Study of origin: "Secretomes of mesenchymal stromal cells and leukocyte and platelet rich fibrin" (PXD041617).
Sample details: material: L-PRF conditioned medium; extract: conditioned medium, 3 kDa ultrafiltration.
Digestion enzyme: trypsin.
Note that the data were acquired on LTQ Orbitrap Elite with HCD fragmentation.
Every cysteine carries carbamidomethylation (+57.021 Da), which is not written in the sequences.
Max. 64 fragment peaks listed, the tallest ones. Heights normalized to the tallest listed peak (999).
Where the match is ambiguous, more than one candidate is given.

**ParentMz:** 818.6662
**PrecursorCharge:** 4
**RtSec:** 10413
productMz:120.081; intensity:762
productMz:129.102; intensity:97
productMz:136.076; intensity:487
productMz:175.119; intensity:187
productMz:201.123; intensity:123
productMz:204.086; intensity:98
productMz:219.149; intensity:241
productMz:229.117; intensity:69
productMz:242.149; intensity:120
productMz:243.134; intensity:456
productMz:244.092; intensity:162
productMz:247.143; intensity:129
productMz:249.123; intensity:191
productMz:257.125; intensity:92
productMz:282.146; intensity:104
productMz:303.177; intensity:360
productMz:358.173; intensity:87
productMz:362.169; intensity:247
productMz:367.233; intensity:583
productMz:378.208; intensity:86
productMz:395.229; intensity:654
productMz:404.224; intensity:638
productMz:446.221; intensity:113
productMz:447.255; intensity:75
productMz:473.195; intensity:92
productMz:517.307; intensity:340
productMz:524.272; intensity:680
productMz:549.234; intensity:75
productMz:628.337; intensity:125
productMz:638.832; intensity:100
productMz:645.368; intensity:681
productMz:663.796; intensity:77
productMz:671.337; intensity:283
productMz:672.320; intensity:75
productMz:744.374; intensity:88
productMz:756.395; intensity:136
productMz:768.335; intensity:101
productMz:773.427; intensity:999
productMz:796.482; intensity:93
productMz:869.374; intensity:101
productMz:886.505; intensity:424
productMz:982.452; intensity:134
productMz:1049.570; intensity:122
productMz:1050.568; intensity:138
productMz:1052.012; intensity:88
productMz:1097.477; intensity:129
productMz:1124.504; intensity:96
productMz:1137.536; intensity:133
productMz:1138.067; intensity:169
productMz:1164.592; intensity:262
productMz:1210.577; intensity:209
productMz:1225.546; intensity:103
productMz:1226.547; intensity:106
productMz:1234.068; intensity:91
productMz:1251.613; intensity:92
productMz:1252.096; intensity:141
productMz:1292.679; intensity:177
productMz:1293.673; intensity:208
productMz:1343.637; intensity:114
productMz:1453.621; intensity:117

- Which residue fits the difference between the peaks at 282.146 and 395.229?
  Subtraction gives 113.083, which matches the residue mass of leucine or isoleucine (L/I) (113.084).

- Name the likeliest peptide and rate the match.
  (-17.03)-QGLLEFVDITATNHTNEIQDYLQQLTGAR
Certainty: 0.90

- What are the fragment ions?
  - F immonium, 120.081
- Y immonium, 136.076
- y1, 175.119
- internal-DI-28, 201.123
- internal-FV-28, 219.149
- internal-DI, 229.117
- internal-IQ, 242.149
- internal-LE, 243.134
- internal-NE, 244.092
- internal-FV, 247.143
- internal-QQ, 257.125
- b3, 282.146
- y3, 303.177
- internal-FVD, 362.169
- a4, 367.233
- b4-17, 378.208
- b4, 395.229
- y4, 404.224
- y5, 517.307
- b5, 524.272
- y6-17, 628.337
- y6, 645.368
- b6, 671.337
- y7-17, 756.395
- y7, 773.427
- y8, 886.505
- y9, 1049.570
- y9 iso1, 1050.568
- y10, 1164.592
- y22(2+), 1251.613

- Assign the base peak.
  m/z 773.427 is identified as y7, representing the last 7 residues (QQLTGAR), charge 1+.

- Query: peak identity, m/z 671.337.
  m/z 671.337 is b6: the first 6 residues (QGLLEF), charge 1+.

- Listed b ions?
  b3, b4, b5 and b6.

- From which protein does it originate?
  Glutaredoxin-1 (GLRX, P35754), residues 40 to 68.